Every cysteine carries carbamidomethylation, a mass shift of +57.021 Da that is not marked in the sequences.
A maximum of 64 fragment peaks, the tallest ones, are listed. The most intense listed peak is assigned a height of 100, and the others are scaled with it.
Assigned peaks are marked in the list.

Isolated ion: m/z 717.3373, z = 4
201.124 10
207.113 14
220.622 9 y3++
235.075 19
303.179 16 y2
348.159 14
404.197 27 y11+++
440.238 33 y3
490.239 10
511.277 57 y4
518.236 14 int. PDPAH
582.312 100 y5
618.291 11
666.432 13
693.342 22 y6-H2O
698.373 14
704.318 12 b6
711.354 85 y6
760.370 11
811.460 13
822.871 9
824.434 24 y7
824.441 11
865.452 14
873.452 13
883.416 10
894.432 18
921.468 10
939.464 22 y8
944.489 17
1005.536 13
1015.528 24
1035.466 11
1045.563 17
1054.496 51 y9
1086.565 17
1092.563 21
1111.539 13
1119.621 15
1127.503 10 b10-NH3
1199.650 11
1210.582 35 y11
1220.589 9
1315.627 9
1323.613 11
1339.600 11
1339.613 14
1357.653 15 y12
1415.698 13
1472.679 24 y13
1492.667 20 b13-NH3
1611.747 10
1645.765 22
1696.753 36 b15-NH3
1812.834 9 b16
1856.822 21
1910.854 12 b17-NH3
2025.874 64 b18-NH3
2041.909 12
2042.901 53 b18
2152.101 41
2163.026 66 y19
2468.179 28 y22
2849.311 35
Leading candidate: WPDPAHPQQSHLDFGVDDLEAAHQR
How sure: 99%
Could also be: none in contention
Modified residues: none
Chemical formula: C126H180N38O40
Mass error: -0.6 ppm
Explained intensity: 59%
Bonds covered: 13 of 24
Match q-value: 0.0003
From protein: Glyoxalase-like domain protein (SRIMR7_32695, A0ABY3ZAW7)
Position in protein: 69-93

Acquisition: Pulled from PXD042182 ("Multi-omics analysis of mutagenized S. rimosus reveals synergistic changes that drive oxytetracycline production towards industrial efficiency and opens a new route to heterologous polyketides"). Sample: Streptomyces rimosus subsp. rimosus. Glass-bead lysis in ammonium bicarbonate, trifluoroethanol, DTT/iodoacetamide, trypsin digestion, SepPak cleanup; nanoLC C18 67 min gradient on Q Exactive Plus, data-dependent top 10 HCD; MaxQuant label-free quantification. Sample conditions: material: cells. Protease used: trypsin. Fragments with a clear isotope pattern were recalculated as singly charged ions.